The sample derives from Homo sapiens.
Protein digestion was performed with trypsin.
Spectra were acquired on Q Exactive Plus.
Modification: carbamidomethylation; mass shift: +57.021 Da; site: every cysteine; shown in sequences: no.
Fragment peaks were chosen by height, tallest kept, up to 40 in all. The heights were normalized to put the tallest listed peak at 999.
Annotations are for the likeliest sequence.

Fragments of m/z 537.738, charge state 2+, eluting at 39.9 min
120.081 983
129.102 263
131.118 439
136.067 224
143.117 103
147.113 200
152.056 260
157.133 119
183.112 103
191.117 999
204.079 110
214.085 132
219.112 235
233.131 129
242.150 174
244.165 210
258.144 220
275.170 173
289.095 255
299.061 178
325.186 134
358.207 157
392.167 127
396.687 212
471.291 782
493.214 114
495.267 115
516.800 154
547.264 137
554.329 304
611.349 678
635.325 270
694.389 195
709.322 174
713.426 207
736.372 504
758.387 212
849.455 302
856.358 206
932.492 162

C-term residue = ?
K (lysine).

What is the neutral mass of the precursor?
Subtract 1.00728 from the m/z and multiply the result by 2: 1073.461 Da.

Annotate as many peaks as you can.
y(1) 147.113; y(2) 275.170; y(4) 471.291; y(6) 709.322; y(7) 856.358; b(2) 219.112; y(1)-H2O 129.102; y(2)-NH3 258.144; y(5)-H3PO4 554.329; y(6)-H3PO4 611.349; y(7)-H3PO4 758.387; y(8)-H2O^2 493.214; a(2) 191.117; internal PVQ 325.186; immonium F 120.081

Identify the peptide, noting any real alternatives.
AFM[+15.9949]GT[+79.9663]PVQK, probability 0.99

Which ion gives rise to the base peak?
The peak at m/z 191.117 is the ion a(2), which here means the first 2 residues (AF), charge 1+, minus CO.